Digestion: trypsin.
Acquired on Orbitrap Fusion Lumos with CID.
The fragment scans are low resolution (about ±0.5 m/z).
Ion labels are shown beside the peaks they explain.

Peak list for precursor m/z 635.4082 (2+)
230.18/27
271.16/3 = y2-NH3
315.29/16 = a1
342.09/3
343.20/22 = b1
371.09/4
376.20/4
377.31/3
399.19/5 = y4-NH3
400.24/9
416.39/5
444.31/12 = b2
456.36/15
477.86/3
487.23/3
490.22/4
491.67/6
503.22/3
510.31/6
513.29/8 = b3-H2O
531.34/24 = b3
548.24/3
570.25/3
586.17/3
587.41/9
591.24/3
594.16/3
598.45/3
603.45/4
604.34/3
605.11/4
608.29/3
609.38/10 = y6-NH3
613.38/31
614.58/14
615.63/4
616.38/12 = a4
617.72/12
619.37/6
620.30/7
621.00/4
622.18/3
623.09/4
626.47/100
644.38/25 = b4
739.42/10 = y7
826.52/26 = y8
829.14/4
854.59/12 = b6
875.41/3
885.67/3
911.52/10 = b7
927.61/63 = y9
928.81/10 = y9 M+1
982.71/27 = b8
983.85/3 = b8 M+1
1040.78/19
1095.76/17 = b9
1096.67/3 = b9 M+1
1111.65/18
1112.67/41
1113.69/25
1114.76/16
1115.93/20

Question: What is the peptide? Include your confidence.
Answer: [+229.1629]-LTSLPLGALR, secure

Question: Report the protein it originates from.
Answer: Platelet glycoprotein Ib alpha chain (GP1BA, P07359), residues 128 to 137.

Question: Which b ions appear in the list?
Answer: b1, b2, b3, b4, b6, b7, b8 and b9.

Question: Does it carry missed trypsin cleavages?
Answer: No missed sites.

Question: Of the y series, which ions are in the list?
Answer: y7, y8 and y9.